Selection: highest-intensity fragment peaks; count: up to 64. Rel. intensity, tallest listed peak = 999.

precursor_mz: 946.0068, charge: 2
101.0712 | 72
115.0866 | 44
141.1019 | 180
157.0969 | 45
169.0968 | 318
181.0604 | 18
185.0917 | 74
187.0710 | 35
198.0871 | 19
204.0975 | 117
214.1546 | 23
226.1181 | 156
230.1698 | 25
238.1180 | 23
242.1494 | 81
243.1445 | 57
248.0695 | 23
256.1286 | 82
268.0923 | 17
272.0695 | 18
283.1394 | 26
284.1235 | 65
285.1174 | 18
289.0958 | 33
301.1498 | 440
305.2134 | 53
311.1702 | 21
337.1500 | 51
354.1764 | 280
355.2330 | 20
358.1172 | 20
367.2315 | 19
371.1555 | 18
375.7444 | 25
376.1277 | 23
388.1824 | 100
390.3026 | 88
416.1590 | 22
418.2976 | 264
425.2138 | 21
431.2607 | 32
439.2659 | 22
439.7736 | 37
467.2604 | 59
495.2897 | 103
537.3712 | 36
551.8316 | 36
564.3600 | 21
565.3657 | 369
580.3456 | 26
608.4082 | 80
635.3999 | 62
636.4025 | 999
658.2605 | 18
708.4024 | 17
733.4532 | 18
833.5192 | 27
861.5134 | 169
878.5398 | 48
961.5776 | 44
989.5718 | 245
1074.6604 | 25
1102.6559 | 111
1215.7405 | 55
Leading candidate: (+304.21)-LFAPQQILQC(+57.02)SPAN (99%)
Modifications: a TMTpro tag on the N-terminus and carbamidomethylation on C10 | Monoisotopic mass: 1889.9994 Da | Mass error: -0.2 ppm | Explained intensity: 88% | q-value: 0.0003 | From protein: Thymidine kinase, cytosolic (TK1, P04183) | Residues: 221-234 | Species: Homo sapiens
Identified fragments: 204.10 (y2), 301.15 (y3), 388.18 (y4), 418.30 (b1), 565.37 (b2), 636.40 (b3), 733.45 (b4), 861.51 (b5), 989.57 (b6), 1102.66 (b7), 1215.74 (b8), 187.07 (y2-NH3), 283.14 (y3-H2O), 284.12 (y3-NH3), 371.16 (y4-NH3), 658.26 (y6-H2O), 390.30 (a1), 537.37 (a2), 608.41 (a3), 833.52 (a5), 961.58 (a6), 1074.66 (a7), 141.10 (int(AP-CO)), 157.10 (int(SP-CO)), 169.10 (int(AP)), 185.09 (int(SP)), 214.15 (int(QI-CO)), 226.12 (int(PQ)), 238.12 (int(SPA-H2O)), 242.15 (int(QI)), 248.07 (int(C(+57.02)S)), 256.13 (int(SPA)), 289.10 (int(QC(+57.02))), 354.18 (int(PQQ)), 355.23 (int(QIL)), 358.12 (int(QC(+57.02)S-H2O)), 376.13 (int(QC(+57.02)S)), 416.16 (int(C(+57.02)SPA)), 425.21 (int(APQQ)), 467.26 (int(PQQI)), 580.35 (int(PQQIL)), 708.40 (int(PQQILQ)), 101.07 (Q immonium), 305.21 (tag ion)

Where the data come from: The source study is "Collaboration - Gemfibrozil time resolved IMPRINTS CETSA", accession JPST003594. Biological source: Homo sapiens. Recorded for this sample: strain: PC3; fraction: 18. enzyme=trypsin. For these measurements the instrument was Q Exactive and fragmentation was done by HCD.